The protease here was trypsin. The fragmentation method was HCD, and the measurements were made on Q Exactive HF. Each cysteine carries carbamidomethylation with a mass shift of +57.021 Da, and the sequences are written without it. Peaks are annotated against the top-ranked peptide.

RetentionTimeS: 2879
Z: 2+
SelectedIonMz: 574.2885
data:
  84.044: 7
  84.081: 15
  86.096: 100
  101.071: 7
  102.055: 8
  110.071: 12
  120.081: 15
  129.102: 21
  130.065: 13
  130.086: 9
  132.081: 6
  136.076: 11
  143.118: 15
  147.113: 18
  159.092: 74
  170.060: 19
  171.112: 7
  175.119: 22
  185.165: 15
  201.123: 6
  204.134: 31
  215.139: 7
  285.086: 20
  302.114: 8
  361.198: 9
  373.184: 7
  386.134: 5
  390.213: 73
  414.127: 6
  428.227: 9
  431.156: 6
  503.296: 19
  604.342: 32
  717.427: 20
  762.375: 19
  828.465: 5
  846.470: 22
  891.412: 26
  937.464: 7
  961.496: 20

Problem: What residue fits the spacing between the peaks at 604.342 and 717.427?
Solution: Here the gap is 113.085, a match for leucine or isoleucine (L/I) with its residue mass of 113.084.

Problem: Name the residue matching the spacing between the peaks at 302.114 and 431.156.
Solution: It works out to 129.042, which fits glutamine (Q) with deamidation (residue mass 129.043).

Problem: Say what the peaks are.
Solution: 175.119 y1 +R; 390.213 y3 +SQ; 503.296 y4 +L; 604.342 y5 +T; 717.427 y6 +L; 846.470 y7 +Q[+0.9840]; 961.496 y8 +D; 302.114 b2 +WD; 431.156 b3 +Q[+0.9840]; 373.184 y3-NH3; 828.465 y7-H2O; 414.127 b3-NH3; 201.123 int LS; 215.139 int LT; 84.044 imm. Q-NH3; 86.096 imm. L/I; 101.071 imm. Q; 159.092 imm. W

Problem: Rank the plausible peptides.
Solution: WDQ[+0.9840]LTLSQR
Reliability: 0.99

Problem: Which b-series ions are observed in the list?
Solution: b2 and b3.